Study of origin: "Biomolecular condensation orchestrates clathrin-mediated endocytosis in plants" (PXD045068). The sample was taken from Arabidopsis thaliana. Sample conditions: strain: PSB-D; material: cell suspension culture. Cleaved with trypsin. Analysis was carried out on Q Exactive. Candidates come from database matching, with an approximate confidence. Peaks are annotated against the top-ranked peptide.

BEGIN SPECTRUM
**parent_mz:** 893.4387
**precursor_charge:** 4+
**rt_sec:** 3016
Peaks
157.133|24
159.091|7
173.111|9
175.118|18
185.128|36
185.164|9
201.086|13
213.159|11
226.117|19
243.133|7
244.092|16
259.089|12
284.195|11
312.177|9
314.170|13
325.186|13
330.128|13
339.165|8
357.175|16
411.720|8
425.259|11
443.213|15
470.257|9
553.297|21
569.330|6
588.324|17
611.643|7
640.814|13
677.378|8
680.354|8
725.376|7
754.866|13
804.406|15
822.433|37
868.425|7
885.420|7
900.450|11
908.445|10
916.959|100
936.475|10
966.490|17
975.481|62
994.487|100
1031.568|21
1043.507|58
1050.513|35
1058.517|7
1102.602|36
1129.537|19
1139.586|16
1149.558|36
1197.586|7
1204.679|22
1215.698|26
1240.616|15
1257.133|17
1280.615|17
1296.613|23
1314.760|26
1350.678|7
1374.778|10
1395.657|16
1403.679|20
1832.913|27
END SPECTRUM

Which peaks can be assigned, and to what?
175.118	y1
312.177	y2
425.259	y3
588.324	y4
725.376	y5
822.433	y6
411.720	y6++
936.475	y7
1050.513	y8
1280.615	y10
640.814	y10++
1395.657	y11
754.866	y12++
804.406	y13++
868.425	y14++
1832.913	y15
916.959	y15++
611.643	y15+++
966.490	y16++
975.481	y24+++
994.487	y25+++
1043.507	y26+++
1129.537	y28+++
185.128	b2
314.170	b3
443.213	b4
908.445	y15-NH3++
157.133	a2
185.164	internal-LV-CO
201.086	internal-AE
213.159	internal-LV
226.117	internal-PQ
259.089	internal-EE
325.186	internal-VPQ
330.128	internal-AEE
553.297	internal-PQVLD
159.091	imm. W

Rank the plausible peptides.
LAEEFGPEWAMQHLVPQVLDMVNNPHYLHR - very strong, 99%